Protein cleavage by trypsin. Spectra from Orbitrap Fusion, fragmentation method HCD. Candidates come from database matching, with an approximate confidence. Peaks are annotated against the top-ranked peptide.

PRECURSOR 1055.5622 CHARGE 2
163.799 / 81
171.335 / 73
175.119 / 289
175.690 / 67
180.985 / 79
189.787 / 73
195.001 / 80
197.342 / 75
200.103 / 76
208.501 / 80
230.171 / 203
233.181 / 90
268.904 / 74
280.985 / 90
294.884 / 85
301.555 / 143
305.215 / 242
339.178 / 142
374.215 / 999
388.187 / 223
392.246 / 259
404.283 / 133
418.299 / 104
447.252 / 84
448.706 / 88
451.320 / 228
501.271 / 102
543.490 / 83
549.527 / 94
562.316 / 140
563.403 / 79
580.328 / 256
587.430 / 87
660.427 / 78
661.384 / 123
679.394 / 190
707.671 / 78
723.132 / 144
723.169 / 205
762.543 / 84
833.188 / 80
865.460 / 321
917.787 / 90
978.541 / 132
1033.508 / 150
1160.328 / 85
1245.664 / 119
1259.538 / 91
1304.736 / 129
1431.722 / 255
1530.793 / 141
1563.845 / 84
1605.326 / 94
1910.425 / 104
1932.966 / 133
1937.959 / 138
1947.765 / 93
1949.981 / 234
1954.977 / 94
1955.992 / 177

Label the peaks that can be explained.
175.119 (y1 +R), 374.215 (y3 +AQ), 1033.508 (y9), 1245.664 (y11 +IV), 1431.722 (y13 +GE), 1530.793 (y14 +V), 392.246 (b1 +[+304.2071]-S), 580.328 (b3 +ST), 679.394 (b4 +V), 865.460 (b6 +GE), 978.541 (b7 +I), 1304.736 (b10 +VNL), 562.316 (b3-H2O), 661.384 (b4-H2O), 200.103 (internal-AQ), 305.215 (intact tag)

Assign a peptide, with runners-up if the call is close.
[+304.2071]-SSTVGEIVNLMSVDAQR, 0.99

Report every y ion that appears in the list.
y1, y3, y9, y11, y13 and y14.

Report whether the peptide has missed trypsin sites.
No missed cleavages.

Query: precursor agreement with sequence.
Using the theoretical m/z of 1055.5603, one obtains an error of +1.8 ppm.